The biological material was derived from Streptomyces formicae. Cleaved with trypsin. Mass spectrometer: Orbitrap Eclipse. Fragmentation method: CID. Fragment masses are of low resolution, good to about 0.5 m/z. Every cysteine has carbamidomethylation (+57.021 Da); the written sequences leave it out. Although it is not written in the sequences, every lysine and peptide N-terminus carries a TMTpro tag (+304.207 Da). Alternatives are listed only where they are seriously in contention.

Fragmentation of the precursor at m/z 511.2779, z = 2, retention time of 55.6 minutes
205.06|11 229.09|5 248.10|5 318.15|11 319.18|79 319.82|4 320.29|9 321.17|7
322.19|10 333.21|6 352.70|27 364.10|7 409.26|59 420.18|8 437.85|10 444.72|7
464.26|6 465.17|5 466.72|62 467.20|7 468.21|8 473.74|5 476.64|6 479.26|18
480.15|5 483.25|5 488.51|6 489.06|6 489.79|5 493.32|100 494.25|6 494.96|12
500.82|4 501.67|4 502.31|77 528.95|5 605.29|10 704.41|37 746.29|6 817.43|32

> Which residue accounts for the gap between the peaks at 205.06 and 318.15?
Here the gap is 113.09, a match for leucine or isoleucine (L/I) with its residue mass of 113.08.

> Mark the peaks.
502.31 [precursor-H2O^2+], 704.41 [b4], 817.43 [b5], 205.06 [y2], 318.15 [y3], 605.29 [b3], 420.18 [b1]

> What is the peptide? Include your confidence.
DGQVLDA
How sure: high, 95%

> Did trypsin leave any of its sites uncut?
None.